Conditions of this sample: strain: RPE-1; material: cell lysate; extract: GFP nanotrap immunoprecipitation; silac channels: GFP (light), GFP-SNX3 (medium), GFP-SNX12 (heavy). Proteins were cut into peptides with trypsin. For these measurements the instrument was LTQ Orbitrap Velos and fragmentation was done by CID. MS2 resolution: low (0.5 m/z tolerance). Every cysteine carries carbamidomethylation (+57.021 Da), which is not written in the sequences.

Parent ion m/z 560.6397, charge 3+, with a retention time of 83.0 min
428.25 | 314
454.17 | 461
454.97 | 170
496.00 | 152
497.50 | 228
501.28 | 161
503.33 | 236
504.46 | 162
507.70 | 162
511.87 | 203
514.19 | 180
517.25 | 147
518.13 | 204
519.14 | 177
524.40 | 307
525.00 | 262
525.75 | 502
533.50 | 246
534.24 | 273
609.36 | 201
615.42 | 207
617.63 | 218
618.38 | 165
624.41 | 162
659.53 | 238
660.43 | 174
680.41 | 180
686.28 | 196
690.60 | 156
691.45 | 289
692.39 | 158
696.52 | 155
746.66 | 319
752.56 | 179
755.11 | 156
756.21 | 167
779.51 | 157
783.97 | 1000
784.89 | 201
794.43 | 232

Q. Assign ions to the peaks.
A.
501.28: y4
615.42: y5
454.17: y7²⁺
511.87: y8²⁺
691.45: y11²⁺
783.97: y13²⁺
533.50: b9²⁺
428.25: b4-H2O
524.40: b9-H2O²⁺

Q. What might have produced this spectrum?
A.
- LGQM(ox)IVDYENPLK(+8)K(+8) (confidence 99%)

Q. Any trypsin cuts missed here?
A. Missed cleavages: none.

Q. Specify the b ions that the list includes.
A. b9.